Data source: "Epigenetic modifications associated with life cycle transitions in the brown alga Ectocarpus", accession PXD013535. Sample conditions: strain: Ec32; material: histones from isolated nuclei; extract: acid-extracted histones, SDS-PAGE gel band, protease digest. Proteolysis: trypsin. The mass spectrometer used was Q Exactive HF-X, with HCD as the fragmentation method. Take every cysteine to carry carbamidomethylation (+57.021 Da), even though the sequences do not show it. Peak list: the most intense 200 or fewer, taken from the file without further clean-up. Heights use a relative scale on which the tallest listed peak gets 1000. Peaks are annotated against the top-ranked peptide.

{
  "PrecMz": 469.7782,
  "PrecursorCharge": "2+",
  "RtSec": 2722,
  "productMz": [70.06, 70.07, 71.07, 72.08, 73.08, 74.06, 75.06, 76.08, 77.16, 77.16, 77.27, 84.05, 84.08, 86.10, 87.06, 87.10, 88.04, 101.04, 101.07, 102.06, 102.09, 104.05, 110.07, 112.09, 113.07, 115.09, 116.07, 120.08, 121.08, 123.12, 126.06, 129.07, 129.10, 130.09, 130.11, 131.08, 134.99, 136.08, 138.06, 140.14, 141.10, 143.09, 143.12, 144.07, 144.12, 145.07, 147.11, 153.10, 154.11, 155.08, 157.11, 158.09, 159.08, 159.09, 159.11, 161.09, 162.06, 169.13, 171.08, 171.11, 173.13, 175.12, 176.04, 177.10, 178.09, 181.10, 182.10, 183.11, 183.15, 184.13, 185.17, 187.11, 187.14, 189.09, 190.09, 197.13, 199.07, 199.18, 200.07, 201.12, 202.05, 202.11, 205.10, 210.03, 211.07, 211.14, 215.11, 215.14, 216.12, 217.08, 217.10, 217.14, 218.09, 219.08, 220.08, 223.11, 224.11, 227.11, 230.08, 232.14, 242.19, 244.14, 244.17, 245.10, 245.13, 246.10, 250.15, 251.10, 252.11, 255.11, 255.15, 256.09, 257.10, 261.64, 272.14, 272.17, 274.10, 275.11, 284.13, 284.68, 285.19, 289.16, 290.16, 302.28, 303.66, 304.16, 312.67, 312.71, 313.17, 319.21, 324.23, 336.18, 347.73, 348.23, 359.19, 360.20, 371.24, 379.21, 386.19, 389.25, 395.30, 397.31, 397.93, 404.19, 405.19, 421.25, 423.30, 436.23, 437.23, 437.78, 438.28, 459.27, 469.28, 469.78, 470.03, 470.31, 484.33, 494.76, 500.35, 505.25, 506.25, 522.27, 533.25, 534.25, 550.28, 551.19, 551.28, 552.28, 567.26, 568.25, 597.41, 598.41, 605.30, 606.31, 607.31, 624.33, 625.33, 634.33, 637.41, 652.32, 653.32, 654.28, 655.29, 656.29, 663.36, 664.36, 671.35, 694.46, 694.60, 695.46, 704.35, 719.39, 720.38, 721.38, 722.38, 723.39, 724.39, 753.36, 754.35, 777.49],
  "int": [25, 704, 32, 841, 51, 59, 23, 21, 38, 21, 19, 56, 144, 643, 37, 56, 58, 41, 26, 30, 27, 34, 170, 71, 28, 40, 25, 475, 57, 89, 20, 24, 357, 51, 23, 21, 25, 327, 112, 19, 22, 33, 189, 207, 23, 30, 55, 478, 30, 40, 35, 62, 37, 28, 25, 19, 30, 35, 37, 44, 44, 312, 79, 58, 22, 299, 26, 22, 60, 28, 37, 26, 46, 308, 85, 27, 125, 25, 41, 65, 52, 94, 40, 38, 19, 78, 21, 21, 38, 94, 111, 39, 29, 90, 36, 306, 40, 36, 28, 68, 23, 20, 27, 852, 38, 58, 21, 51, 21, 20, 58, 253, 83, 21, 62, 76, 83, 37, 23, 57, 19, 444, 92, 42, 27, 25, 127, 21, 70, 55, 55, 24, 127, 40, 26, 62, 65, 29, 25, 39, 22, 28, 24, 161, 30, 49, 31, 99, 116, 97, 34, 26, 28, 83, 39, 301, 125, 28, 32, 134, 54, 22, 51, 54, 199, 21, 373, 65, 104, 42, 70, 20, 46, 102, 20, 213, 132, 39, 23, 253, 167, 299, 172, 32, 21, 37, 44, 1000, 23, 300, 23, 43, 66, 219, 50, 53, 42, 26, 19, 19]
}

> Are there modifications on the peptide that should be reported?
Yes, it is modified: oxidation on M2.

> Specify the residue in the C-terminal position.
Arginine, symbol R.

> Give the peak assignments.
imm(P) at 70.07 | imm(P) iso1 at 71.07 | imm(V) at 72.08 | imm(V) iso1 at 73.08 | imm(L/I) at 86.10 | imm(L/I) iso1 at 87.10 | imm(M) at 104.05 | imm(R-NH3) at 112.09 | y1-H2O at 157.11 | y1-NH3 at 158.09 | y1 at 175.12 | b2-CH4SO at 181.10 | b2-CH4SO iso1 at 182.10 | a2 at 217.10 | b2 at 245.10 | b2 iso1 at 246.10 | y2-NH3 at 255.15 | y2 at 272.17 | int. PLI at 324.23 | y6^2 at 347.73 | y6^2 iso1 at 348.23 | y3 at 371.24 | y7-CH4SO^2 at 389.25 | y7^2 at 421.25 | int. PLIV at 423.30 | parent-CH4SO^2 at 437.78 | parent-CH4SO^2 iso1 at 438.28 | parent^2 at 469.78 | y4 at 484.33 | y5 at 597.41 | y5 iso1 at 598.41 | y6 at 694.46 | y6 iso1 at 695.46 | y7-CH4SO at 777.49

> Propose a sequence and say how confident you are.
1. PM[Oxidation]PLIVPR: 99%